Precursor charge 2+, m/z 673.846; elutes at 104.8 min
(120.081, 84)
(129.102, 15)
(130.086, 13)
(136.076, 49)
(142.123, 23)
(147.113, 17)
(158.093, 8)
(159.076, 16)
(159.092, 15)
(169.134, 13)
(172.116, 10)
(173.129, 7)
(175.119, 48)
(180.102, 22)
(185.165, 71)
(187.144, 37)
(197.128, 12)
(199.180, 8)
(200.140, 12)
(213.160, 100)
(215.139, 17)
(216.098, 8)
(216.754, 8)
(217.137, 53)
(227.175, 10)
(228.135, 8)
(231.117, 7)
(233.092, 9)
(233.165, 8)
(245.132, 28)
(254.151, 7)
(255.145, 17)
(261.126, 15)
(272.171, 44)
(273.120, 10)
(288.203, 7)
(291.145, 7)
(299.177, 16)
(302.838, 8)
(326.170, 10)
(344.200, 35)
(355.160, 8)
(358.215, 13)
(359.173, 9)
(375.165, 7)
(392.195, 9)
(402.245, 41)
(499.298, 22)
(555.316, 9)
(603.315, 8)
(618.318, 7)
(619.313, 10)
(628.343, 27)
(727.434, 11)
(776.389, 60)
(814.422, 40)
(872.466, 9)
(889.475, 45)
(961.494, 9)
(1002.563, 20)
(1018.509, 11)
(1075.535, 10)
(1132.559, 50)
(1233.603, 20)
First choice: ITGGGFWENIPR [near certain]
Molecular formula: C62H91N17O17 | Calculated monoisotopic mass: 1345.6779 Da | Bonds covered: 9 of 11 | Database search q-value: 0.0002 | Protein match: Phosphoribosylformylglycinamidine cyclo-ligase (purM, B4EY89) | Residues: 248-259 | Organism: Proteus mirabilis | Peptide ends: one end was not made by the enzyme
Annotation: imm F (120.081), y10 (1132.559), y1 (175.119), y2 (272.171), y6 (814.422), a2 (187.144), y5 (628.343), y4 (499.298), y11 (1233.603), b2 (215.139), y2-NH3 (255.145), imm W (159.092), b2-H2O (197.128), y8 (1018.509), internal TGGG (273.120), b10 (1075.535), y7 (961.494), y1-NH3 (158.093), internal TGG (216.098), b3-H2O (254.151)

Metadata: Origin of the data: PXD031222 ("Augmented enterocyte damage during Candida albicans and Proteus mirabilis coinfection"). Organisms in this study: Candida albicans and Proteus mirabilis HI4320. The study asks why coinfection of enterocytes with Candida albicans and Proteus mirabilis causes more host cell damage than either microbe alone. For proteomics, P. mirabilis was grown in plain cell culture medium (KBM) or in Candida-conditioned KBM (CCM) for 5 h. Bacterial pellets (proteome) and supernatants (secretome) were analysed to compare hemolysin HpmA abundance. Experimental condition: strain: HI4320; medium: KBM cell culture medium; treatment: none (unconditioned medium); time: 5 h. Digestion protease: trypsin. Data were collected on Q Exactive HF.